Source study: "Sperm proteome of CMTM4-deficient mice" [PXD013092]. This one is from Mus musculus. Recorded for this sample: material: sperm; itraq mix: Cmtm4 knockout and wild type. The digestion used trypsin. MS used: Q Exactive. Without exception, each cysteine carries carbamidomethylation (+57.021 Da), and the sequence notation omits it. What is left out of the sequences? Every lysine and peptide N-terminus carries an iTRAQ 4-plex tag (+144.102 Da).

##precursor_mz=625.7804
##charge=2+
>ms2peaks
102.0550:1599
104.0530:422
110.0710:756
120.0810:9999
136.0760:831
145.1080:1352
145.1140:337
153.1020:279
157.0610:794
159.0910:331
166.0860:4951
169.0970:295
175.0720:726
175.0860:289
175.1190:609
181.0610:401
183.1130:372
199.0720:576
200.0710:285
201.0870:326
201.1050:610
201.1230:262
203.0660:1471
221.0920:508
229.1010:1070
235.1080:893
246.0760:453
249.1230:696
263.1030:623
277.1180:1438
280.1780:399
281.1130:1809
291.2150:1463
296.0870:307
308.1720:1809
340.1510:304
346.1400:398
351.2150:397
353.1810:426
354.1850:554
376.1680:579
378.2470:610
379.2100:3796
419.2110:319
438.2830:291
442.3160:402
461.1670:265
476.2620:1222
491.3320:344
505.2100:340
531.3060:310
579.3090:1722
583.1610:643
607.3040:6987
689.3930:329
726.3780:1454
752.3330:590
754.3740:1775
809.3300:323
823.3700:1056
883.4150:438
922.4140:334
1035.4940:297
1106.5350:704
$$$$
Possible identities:
* YAPMFESDF (near certain)
Mods: only the fixed ones; Mass error: +1.2 ppm; Share of listed intensity explained: 73%; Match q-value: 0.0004; Observed mass: 1249.546 Da; Termini: one end was not made by the enzyme; Stretches of unproven order: none
Assignments: 120.0810 is immonium F; 607.3040 is b(4); 166.0860 is y(1); 379.2100 is b(2); 281.1130 is y(2); 308.1720 is b(1); 754.3740 is b(5); 579.3090 is a(4); 102.0550 is immonium E; 203.0660 is internal-SD; 726.3780 is a(5); 277.1180 is internal-FE; 145.1080 is tag ion; 476.2620 is b(3); 229.1010 is internal-PM; 136.0760 is immonium Y; 175.0720 is internal-SD-CO; 249.1230 is internal-FE-CO; 263.1030 is y(2)-H2O; 201.1050 is internal-PM-CO; 376.1680 is internal-PMF; 883.4150 is b(6); 104.0530 is immonium M; 280.1780 is a(1); 351.2150 is a(2); 505.2100 is internal-PMFE; 169.0970 is internal-AP